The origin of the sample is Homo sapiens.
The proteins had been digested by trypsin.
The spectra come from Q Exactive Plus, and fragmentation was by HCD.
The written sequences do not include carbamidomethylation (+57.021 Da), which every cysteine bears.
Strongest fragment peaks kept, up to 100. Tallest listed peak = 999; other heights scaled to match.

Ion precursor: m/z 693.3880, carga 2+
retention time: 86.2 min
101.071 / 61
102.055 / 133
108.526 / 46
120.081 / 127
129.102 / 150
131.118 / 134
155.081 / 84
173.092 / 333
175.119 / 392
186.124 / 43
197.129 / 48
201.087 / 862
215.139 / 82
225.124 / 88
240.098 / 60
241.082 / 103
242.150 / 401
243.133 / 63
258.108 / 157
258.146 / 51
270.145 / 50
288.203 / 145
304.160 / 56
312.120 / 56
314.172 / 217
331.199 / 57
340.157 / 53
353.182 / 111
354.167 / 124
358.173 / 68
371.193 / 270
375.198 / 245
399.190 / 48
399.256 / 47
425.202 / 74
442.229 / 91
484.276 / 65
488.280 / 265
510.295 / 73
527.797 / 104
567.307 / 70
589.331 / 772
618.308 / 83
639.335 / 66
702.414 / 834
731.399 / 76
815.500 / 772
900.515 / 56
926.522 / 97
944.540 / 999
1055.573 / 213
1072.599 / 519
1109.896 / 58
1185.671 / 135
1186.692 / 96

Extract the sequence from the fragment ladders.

A precursor at m/z 693.3880 with charge 2+ means a neutral mass of 1384.761 Da.

y series, read from the C-terminus, starting from water plus a proton (19.018):
y1 175.119: +156.101 = R
y2 304.160: +129.041 = E
y3 375.198: +71.038 = A
y4 488.280: +113.082 = L/I
y5 589.331: +101.051 = T
y6 702.414: +113.083 = L/I
y7 815.500: +113.086 = L/I
y8 944.540: +129.040 = E
y9 1072.599: +128.059 = Q
Spacing between the final y ion and MH+: 313.17 = a gap (residues unknown)

Stepping through the b ions from the N-terminus, beginning from a proton (1.007):
b2 201.087: +200.080 = possibly A + E (order not shown)
b3 314.172: +113.085 = L/I
b4 442.229: +128.057 = Q

Together the steps give [200.080 Da]LQELLTLAER, with each open stretch written as its mass. Each L may be isoleucine.

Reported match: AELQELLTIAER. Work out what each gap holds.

AE accounts for the 200.080 gap (calc. 200.080).
The whole peptide comes to 1384.756 Da, against 1384.761 measured.

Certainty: confident, 99%
Peak labels: 101.071 imm(Q), 102.055 imm(E), 173.092 a2, 175.119 y1, 197.129 int(LT-H2O), 201.087 b2, 215.139 int(LT), 225.124 int(EL-H2O), 240.098 int(QE-H2O), 242.150 int(LQ), 243.133 int(EL), 258.108 int(QE), 304.160 y2, 314.172 b3, 353.182 int(ELQ-H2O), 358.173 y3-NH3, 371.193 int(ELQ), 375.198 y3, 425.202 b4-NH3, 442.229 b4, 484.276 int(LQEL), 488.280 y4, 527.797 y9-H2O 2+, 589.331 y5, 702.414 y6, 815.500 y7, 926.522 y8-H2O, 944.540 y8, 1055.573 y9-NH3, 1072.599 y9